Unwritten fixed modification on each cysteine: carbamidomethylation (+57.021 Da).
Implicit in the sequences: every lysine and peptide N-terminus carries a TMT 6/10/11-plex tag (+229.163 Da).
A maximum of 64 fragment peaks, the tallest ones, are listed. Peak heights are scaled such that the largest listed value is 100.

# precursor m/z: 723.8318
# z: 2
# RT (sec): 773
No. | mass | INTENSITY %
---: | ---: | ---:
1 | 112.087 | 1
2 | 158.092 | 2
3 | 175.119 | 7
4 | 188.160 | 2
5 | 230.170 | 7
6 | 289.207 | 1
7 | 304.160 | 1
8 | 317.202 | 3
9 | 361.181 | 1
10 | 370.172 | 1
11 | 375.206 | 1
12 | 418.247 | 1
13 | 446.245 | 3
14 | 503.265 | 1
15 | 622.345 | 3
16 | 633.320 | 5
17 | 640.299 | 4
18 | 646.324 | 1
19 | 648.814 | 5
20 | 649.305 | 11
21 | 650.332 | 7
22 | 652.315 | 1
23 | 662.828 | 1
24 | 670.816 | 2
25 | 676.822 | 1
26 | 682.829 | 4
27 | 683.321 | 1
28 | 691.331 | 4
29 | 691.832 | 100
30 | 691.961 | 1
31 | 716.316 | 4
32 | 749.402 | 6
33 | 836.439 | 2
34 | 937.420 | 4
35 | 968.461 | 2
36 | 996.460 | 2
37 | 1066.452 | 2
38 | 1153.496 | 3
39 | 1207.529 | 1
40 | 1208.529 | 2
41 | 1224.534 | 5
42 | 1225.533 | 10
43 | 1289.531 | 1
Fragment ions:
m/z 691.832: p-CH4SO²⁺
m/z 175.119: y1
m/z 650.332: b4
m/z 230.170: whole tag
m/z 749.402: b5
m/z 937.420: y8-CH4SO
m/z 317.202: b1
m/z 446.245: b2
m/z 836.439: b6
m/z 158.092: y1-NH3
m/z 996.460: b7
m/z 503.265: b3
m/z 304.160: y2
m/z 418.247: a2
m/z 112.087: imm. R-NH3
m/z 289.207: a1
Top candidate: SEGFVSCM(ox)ER [99%]
Mods: oxidation on M8; Elemental formula: C56[13C]4H96N15[15N]O21S2; Intensity explained: 66%; Backbone bonds with an ion: 9 of 9; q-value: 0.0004; Taxon: Gallus gallus; Measured neutral mass: 1445.649 Da; Stretches of unproven order: none

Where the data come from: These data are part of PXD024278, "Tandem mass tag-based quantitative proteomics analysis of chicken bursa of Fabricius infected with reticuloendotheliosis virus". The analysed material came from Gallus gallus. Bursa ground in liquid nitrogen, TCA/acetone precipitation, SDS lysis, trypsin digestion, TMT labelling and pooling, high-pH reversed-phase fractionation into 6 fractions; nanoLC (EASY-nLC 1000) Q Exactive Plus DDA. enzyme=trypsin. The measurements used Q Exactive Plus as the mass spectrometer and HCD for fragmentation.